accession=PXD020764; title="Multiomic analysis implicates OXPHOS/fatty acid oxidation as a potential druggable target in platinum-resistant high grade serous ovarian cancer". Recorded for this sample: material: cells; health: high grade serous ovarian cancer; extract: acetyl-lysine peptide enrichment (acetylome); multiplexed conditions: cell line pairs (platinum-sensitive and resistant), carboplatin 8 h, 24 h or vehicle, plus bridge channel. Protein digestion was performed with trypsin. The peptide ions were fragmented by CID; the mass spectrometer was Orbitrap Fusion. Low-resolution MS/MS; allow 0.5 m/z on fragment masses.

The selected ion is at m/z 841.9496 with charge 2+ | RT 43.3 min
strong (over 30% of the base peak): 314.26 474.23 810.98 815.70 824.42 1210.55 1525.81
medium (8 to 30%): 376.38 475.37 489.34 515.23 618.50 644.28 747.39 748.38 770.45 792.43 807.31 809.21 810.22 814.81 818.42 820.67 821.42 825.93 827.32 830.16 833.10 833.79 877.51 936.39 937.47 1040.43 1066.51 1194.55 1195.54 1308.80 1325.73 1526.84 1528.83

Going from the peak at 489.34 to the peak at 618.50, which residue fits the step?
The observed gap, 129.16, agrees with the residue mass of glutamate (E), 129.04.

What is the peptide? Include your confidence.
[+229.1629]-EDK[+42.0106]YEEEIK[+229.1629], firm, 99%

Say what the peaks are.
376.38 y1, 474.23 b2, 475.37 b2 iso1, 489.34 y2, 618.50 y3, 644.28 b3, 747.39 y4, 807.31 b4, 833.10 p-H2O^2+, 936.39 b5, 1194.55 b7

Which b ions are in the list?
b2, b3, b4, b5 and b7.